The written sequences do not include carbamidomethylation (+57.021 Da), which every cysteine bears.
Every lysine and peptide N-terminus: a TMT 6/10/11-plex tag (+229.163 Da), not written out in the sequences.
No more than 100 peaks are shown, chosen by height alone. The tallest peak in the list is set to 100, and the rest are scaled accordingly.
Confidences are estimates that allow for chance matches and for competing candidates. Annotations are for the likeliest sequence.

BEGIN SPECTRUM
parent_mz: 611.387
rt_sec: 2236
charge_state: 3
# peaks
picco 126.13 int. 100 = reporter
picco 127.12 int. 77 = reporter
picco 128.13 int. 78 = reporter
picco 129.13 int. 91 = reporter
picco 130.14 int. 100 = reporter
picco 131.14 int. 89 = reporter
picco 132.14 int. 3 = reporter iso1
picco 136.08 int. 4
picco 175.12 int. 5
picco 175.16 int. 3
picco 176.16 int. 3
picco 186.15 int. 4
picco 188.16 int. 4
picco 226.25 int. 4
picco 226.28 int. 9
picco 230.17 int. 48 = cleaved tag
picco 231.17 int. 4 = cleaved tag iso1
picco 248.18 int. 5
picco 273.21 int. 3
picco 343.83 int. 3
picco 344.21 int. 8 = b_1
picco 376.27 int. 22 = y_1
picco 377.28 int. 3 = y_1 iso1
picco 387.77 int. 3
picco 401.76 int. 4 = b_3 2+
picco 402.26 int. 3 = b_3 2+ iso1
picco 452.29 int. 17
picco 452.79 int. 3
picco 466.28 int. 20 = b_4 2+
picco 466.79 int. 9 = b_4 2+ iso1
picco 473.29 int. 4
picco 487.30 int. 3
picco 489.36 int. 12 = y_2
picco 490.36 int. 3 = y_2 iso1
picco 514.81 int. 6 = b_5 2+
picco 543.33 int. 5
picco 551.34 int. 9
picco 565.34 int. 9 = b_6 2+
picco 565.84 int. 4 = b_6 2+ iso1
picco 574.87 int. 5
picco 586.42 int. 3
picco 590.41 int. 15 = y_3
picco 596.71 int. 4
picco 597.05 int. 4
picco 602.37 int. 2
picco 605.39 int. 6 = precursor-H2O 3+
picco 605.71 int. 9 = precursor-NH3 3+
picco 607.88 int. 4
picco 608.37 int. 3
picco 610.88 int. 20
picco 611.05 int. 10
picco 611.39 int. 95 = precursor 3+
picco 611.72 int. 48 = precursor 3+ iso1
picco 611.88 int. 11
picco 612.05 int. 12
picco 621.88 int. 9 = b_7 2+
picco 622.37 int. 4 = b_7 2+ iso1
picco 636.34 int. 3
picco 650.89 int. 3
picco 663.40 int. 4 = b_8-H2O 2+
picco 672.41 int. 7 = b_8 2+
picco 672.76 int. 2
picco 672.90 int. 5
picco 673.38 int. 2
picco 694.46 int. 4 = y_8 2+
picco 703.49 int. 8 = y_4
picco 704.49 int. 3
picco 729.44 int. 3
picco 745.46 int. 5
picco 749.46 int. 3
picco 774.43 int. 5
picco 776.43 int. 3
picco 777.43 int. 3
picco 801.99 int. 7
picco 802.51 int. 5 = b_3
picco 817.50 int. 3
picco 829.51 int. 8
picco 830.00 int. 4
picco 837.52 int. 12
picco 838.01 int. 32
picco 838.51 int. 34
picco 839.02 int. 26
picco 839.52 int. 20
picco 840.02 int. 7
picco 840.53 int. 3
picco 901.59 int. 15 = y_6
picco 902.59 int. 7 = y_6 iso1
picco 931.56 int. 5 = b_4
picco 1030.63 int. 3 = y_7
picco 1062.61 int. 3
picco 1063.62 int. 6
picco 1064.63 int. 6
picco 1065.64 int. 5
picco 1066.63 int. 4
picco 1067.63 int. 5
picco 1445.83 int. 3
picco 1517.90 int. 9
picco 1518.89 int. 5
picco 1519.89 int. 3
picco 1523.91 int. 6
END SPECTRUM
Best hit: NTKEPTLTLK
ID confidence: 99%
Mods: only the fixed ones | Molecular formula: C74[13C]12H149N16[15N]3O23 | Bond coverage: 9 of 9 | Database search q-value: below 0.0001 | Source protein: Spermatid perinuclear RNA-binding protein (STRBP, Q96SI9) | Taxon: Homo sapiens | Residues whose order the peaks leave open: none

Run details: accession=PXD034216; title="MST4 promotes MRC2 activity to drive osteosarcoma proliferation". The sample was prepared from Homo sapiens. Conditions of this sample: strain: SaOS-2; material: osteosarcoma cells; tmt mix: MST4 overexpression and empty vector control, three replicates each. For digestion, trypsin was used. MS/MS on Orbitrap Fusion, fragmentation by HCD.